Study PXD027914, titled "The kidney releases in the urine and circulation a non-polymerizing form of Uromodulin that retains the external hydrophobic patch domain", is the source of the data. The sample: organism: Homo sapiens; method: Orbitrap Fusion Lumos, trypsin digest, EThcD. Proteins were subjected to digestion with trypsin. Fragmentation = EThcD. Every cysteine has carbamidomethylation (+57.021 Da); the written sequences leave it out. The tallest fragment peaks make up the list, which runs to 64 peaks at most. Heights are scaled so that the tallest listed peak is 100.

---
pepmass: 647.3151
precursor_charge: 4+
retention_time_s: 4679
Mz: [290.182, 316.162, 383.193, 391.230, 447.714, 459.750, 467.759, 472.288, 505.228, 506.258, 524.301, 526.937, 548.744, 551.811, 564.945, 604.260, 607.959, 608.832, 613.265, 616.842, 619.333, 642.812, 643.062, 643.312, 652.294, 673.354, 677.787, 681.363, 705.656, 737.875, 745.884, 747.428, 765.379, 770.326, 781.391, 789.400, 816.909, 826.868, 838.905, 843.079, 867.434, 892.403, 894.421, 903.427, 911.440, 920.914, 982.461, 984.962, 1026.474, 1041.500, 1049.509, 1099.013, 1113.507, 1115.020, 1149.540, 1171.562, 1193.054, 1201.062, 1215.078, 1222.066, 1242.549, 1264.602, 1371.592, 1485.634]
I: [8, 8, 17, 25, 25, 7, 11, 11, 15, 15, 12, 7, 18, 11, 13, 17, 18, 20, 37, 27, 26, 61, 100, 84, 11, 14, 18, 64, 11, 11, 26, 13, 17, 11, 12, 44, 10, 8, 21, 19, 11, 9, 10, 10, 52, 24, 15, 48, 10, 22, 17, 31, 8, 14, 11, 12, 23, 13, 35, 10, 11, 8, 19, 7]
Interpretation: KGSTDYIEDSEENALNGKYPLSR
Posterior probability: 99%
Also possible: none
Calculated monoisotopic mass: 2585.2245 Da
Mass error: +2.6 ppm
Bonds covered: 21 of 22
Measured neutral mass: 2585.231 Da
Order not fixed by the main ion series: K1-G2
Labelled peaks: 290.182 c3; 383.193 b7^2; 391.230 c4; 447.714 b8^2; 459.750 z8^2; 467.759 y8^2; 472.288 y4; 505.228 b9^2; 506.258 c5; 524.301 y9^2; 548.744 b10^2; 551.811 z10^2; 564.945 y15^3; 604.260 b11-H2O^2; 607.959 y16^3; 608.832 z11^2; 613.265 b11^2; 616.842 y11^2; 619.333 z5; 642.812 precursor-H2O^4; 643.062 precursor-NH3^4; 643.312 precursor-NH3^4 13C; 652.294 b6; 673.354 z12^2; 677.787 b12^2; 681.363 y12^2; 705.656 b19^3; 737.875 z13^2; 745.884 y13^2; 747.428 z6; 765.379 b7; 770.326 b14^2; 781.391 z14^2; 789.400 y14^2; 826.868 b15^2; 838.905 z15^2; 892.403 c16^2; 894.421 b8; 903.427 z16^2; 911.440 c8; 920.914 c17^2; 984.962 c18^2; 1026.474 c9; 1041.500 z18^2; 1049.509 y18^2; 1099.013 z19^2; 1113.507 c10; 1115.020 c20^2; 1149.540 z20^2; 1171.562 c21^2; 1193.054 z21^2; 1201.062 y21^2; 1215.078 c22^2; 1242.549 c11; 1371.592 c12; 1485.634 c13